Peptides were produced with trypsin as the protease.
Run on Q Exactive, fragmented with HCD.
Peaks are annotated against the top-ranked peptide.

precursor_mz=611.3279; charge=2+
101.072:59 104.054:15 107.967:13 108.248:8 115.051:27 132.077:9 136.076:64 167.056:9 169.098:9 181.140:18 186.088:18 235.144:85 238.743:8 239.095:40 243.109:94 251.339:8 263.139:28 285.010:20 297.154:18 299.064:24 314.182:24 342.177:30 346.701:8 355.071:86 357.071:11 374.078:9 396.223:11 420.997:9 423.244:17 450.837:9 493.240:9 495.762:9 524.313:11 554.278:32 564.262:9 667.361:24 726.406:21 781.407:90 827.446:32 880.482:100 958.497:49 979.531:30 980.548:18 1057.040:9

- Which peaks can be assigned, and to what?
  immonium Q (101.07), immonium M (104.05), b2 (115.05), y1 (181.14), b3 (243.11), a4 (314.18), b4 (342.18), y3 (423.24), y4 (554.28), y5 (667.36), y6 (781.41), y7 (880.48), y8 (979.53)

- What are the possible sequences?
  1. GGQVVNLMNQR[+6.0201] [0.99]

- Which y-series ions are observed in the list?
  y1, y3, y4, y5, y6, y7 and y8.

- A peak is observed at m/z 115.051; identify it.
  m/z 115.051 is identified as b2, representing the first 2 residues (GG), charge 1+.

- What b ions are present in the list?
  b2, b3 and b4.

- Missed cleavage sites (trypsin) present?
  No missed cleavages.